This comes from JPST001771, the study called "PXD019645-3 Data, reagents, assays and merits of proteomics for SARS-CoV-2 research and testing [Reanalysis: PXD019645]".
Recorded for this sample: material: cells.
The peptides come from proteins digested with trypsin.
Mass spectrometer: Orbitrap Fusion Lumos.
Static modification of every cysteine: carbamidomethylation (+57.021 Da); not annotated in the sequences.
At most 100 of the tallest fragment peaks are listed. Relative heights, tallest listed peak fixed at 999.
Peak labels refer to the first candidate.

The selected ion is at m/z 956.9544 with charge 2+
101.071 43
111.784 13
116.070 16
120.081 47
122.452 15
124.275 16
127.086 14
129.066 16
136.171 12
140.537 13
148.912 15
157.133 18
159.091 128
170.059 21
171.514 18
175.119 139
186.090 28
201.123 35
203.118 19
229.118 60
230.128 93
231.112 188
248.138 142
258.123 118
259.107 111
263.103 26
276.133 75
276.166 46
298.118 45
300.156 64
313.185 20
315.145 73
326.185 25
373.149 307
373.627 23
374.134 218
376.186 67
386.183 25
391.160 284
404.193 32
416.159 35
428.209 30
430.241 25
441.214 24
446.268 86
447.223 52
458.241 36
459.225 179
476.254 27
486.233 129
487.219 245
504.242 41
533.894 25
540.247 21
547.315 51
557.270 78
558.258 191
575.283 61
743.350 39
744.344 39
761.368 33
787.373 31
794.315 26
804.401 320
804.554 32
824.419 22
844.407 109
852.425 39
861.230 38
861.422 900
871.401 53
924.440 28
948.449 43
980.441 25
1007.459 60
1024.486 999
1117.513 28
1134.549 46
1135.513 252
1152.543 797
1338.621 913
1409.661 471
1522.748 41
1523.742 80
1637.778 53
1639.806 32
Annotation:
175.119  y1 +R
276.166  y2 +T
446.268  y4 +GI
547.315  y5 +T
804.401  y7 +PC
861.422  y8 +G
1024.486  y9 +Y
1152.543  y10 +Q
1338.621  y11 +W
1409.661  y12 +A
1522.748  y13 +L
1637.778  y14 +D
276.133  b2 +QF
391.160  b3 +D
504.242  b4 +L
575.283  b5 +A
761.368  b6 +W
787.373  y7-NH3
844.407  y8-NH3
1007.459  y9-NH3
1134.549  y10-H2O
1135.513  y10-NH3
258.123  b2-H2O
259.107  b2-NH3
373.149  b3-H2O
374.134  b3-NH3
486.233  b4-H2O
487.219  b4-NH3
557.270  b5-H2O
558.258  b5-NH3
743.350  b6-H2O
744.344  b6-NH3
871.401  b7-H2O
101.071  a1
248.138  a2
948.449  p-NH3++
201.123  int DL-CO
229.118  int DL
263.103  int FD
300.156  int DLA
315.145  int WQ
376.186  int FDL
386.183  int AWQ
416.159  int GPCT
447.223  int FDLA
120.081  F immonium
159.091  W immonium
Peptide call: QFDLAWQYGPCTGITR
Reliability: near certain, 99%
Modified residues: only the fixed ones
Error: +0.3 ppm
Share of listed intensity explained: 86%
Bonds covered: 12 of 15
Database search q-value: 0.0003
Stretches of unproven order: Q1-F2, P10-C11, G13-I14